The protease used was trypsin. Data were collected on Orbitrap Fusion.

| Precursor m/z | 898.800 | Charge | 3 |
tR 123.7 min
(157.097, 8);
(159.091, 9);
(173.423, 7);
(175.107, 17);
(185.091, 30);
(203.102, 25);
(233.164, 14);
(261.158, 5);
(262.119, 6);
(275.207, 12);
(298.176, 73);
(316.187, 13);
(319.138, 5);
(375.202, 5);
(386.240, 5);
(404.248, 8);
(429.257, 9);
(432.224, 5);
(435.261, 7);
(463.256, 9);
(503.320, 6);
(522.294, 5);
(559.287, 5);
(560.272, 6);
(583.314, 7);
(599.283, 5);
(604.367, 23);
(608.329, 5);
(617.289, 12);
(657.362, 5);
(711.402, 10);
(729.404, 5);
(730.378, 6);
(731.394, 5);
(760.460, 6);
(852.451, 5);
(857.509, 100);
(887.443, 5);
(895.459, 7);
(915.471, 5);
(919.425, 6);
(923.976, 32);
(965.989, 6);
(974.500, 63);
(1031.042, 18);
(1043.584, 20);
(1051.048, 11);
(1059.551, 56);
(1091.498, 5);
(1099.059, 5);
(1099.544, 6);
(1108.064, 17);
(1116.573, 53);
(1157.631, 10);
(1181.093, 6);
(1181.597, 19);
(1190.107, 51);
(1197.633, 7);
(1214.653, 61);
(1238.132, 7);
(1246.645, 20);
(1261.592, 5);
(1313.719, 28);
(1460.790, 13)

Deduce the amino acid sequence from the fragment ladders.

The 3+ precursor at m/z 898.800 corresponds to a neutral mass of 2693.378 Da.

y series from the C-terminal end, starting value H2O + H+ (19.018):
y2 275.207: +256.189 = tentatively K + K
y3 404.248: +129.041 = E
y4 503.320: +99.072 = V
y5 604.367: +101.047 = T
y 760.460: +156.093 = maybe R, or G + V; order not shown
y 857.509: +97.049 = P
y 1043.584: +186.075 = W
y 1157.631: +114.047 = N
y 1214.653: +57.022 = G
y 1313.719: +99.066 = V
y 1460.790: +147.071 = F
The last y ion falls 1233.60 short of MH+, which corresponds to a stretch that the mass alone does not identify

Starting from a proton (1.007), the b series reads from the N-terminus:
b2 203.102: +202.095 = maybe A + M, or C + V, or T + T; order not shown
b3 316.187: +113.085 = L/I
b4 463.256: +147.069 = F

Between the cleavages of b 463.256 and y 1460.790, by the precursor mass: 771.35 = a stretch that the mass alone does not identify

These singly charged ions give only part of the sequence: (202.095 Da)LF(771.35 Da)FVGNWP(156.093 Da)TVE(256.189 Da). I and L are not distinguished.

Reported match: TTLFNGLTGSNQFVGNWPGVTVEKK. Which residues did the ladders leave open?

- TT: calculated 202.095, observed 202.095
- NGLTGSNQ: calculated 771.351, observed 771.35
- GV: calculated 156.090, observed 156.093
- KK: calculated 256.190, observed 256.189
Calculated mass 2693.381 Da; observed 2693.378 Da.

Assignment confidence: firm
Matched peaks:
ion	m/z
y2	275.21
y3	404.25
y4	503.32
y5	604.37
y7	760.46
y8	857.51
y8 2+	429.26
y9	1043.58
y9 2+	522.29
y10	1157.63
y11	1214.65
y12	1313.72
y12 2+	657.36
y13	1460.79
y16 2+	895.46
y17 2+	923.98
y18 2+	974.50
y19 2+	1031.04
y20 2+	1059.55
y21 2+	1116.57
y22 2+	1190.11
y23 2+	1246.65
b2	203.10
b3	316.19
b4	463.26
y3-H2O	386.24
y11-NH3	1197.63
y17-NH3 2+	915.47
y18-NH3 2+	965.99
y20-NH3 2+	1051.05
y21-NH3 2+	1108.06
y22-H2O 2+	1181.09
y22-NH3 2+	1181.60
y23-NH3 2+	1238.13
b2-H2O	185.09
b3-H2O	298.18
b5-H2O	559.29
b5-NH3	560.27
b6-NH3	617.29
b7-NH3	730.38
a2	175.11
a4	435.26
VG internal	157.10
LF-CO internal	233.16
LF internal	261.16
FN internal	262.12
FNG internal	319.14
LFN internal	375.20
LFNG internal	432.22
Imm-W	159.09